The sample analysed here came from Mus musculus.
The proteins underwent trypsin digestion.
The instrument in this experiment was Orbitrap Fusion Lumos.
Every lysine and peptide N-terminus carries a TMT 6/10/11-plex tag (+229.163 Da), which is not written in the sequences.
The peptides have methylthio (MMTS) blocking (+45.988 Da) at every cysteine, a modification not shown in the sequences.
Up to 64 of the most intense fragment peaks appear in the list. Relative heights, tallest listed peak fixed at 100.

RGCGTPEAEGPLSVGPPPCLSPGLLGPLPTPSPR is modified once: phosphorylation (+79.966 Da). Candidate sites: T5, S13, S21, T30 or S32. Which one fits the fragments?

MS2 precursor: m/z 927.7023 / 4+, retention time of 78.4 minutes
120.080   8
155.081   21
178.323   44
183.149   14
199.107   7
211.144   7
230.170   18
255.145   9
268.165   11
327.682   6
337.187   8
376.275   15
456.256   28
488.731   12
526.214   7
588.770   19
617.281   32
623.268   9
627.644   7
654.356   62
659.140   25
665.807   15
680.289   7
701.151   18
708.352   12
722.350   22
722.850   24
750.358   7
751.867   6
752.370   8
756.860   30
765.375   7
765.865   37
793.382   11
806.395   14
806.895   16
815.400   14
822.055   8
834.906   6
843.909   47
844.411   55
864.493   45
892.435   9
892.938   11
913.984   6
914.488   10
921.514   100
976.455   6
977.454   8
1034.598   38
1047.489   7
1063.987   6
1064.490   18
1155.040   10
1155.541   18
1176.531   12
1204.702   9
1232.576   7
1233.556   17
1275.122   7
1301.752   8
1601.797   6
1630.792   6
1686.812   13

The modification must be on S21, not on S13, to fit b13++ at 765.865, b14++ at 815.400 and b15++ at 843.909. There is a fit between y6+ at 654.356, y8+ at 864.493 and y9+ at 921.514 and S21, and none between y6+ at 654.356, y8+ at 864.493 and y9+ at 921.514 and T30. A modification at S21 accounts for y6+ at 654.356, y8+ at 864.493 and y9+ at 921.514, whereas one at S32 does not. The modification sits at S21, so the peptide is RGCGTPEAEGPLSVGPPPCLS[Phospho]PGLLGPLPTPSPR.

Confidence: high
Ions assigned:
  456.256 y4+
  654.356 y6+
  327.682 y6++
  864.493 y8+
  921.514 y9+
  1034.598 y10+
  1204.702 y12+
  1301.752 y13+
  750.358 b5+
  976.455 b7+
  488.731 b7++
  1047.489 b8+
  1176.531 b9+
  588.770 b9++
  1233.556 b10+
  617.281 b10++
  665.807 b11++
  722.350 b12++
  765.865 b13++
  815.400 b14++
  1686.812 b15+
  843.909 b15++
  892.435 b16++
  1063.987 b19++
  255.145 y2-NH3+
  913.984 y18-H3PO4++
  756.860 b13-H2O++
  806.395 b14-H2O++
  834.906 b15-H2O++
  1155.040 b21-H3PO4++
  155.081 internal GP
  183.149 internal PL-CO
  199.107 internal TP
  211.144 internal PL
  268.165 internal GPL
  230.170 cleaved tag
  722.850 b12++ isotope
  806.895 b14-H2O++ isotope
  844.411 b15++ isotope
  892.938 b16++ isotope
  914.488 y18-H3PO4++ isotope
  1155.541 b21-H3PO4++ isotope